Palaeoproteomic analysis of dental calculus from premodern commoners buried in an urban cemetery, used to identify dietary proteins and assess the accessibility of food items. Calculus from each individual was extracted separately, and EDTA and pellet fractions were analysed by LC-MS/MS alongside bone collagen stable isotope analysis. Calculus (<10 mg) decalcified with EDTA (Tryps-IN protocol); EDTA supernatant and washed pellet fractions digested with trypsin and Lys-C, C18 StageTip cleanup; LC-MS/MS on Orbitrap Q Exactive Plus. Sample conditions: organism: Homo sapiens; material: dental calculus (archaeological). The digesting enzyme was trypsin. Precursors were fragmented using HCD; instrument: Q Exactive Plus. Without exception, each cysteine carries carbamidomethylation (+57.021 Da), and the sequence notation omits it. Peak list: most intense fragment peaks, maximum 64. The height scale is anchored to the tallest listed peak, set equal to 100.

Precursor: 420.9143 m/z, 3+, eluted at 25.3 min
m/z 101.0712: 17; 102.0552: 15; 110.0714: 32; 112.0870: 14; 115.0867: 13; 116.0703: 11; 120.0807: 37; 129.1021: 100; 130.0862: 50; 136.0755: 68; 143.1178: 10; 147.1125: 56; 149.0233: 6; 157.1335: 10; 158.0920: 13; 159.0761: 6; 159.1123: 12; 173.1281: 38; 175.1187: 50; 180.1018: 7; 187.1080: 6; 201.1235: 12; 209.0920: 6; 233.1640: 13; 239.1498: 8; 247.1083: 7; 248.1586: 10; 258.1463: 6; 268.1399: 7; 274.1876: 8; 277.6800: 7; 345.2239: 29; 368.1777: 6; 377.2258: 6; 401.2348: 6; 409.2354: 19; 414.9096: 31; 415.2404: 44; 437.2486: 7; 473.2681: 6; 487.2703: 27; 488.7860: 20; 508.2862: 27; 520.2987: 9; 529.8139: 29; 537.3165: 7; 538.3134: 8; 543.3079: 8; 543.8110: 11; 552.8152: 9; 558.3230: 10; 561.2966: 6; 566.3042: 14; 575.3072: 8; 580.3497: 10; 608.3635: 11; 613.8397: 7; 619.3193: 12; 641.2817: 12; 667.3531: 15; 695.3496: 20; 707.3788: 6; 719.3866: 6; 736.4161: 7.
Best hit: QRLRAQYGIR
Confidence: confident
PTMs: none
Bonds covered: 6 of 9
Neutral mass: 1259.721 Da
Ion assignments: 136.0755 Imm-Y, 175.1187 y1, 415.2404 precursor-NH3+++, 414.9096 precursor-H2O+++, 345.2239 y3, 508.2862 y4, 487.2703 b8++, 488.7860 y8++, 101.0712 a1, 112.0870 Imm-R-NH3, 158.0920 y1-NH3, 619.3193 y5-NH3, 608.3635 b5-NH3, 543.8110 b9++, 558.3230 y9-NH3++, 277.6800 b4++, 268.1399 b2-NH3, 537.3165 b4-NH3, 736.4161 b6-NH3, 707.3788 y6, 377.2258 b6++